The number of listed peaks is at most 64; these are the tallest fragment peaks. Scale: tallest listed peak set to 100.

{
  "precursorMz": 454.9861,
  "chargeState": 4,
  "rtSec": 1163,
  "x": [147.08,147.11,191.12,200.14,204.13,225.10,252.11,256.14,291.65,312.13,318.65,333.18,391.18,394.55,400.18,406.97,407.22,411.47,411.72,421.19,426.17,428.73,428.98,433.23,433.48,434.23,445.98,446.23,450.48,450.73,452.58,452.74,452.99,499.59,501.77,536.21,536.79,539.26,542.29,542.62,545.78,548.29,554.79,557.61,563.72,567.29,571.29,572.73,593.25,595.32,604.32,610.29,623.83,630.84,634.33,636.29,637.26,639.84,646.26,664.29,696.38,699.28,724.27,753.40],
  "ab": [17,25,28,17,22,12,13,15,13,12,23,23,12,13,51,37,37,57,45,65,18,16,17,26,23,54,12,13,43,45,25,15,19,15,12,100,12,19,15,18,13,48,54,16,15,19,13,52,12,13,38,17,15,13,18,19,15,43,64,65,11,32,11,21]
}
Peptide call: SSHNLAVHRMIHTGEK
Match confidence: 99%
Modifications: none; Share of listed intensity explained: 44%; Cleavages seen: 13 of 15; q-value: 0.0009; Measured neutral mass: 1815.915 Da
Matched peaks:
m/z 147.08: a2
m/z 147.11: y1
m/z 312.13: b3
m/z 333.18: y3
m/z 411.47: y14⁴⁺
m/z 411.72: y14⁴⁺ 13C
m/z 426.17: b4
m/z 433.23: y15⁴⁺
m/z 433.48: y15⁴⁺ 13C
m/z 434.23: y4
m/z 450.48: prec-H2O⁴⁺
m/z 450.73: prec-NH3⁴⁺
m/z 501.77: b9²⁺
m/z 539.26: b5
m/z 545.78: y9-H2O²⁺
m/z 548.29: y14³⁺
m/z 554.79: y9²⁺
m/z 557.61: b15³⁺
m/z 567.29: b10²⁺
m/z 571.29: y5
m/z 595.32: y10-H2O²⁺
m/z 604.32: y10²⁺
m/z 610.29: b6
m/z 623.83: b11²⁺
m/z 630.84: y11-H2O²⁺
m/z 639.84: y11²⁺
m/z 696.38: y12²⁺
m/z 753.40: y13²⁺

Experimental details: Species in the dataset: Homo sapiens and Mus musculus. The sample: genotype: JMJD5 catalytically dead mutant. Protease for the digest: trypsin. Fragmentation was carried out by HCD, with Orbitrap Fusion Lumos as the instrument.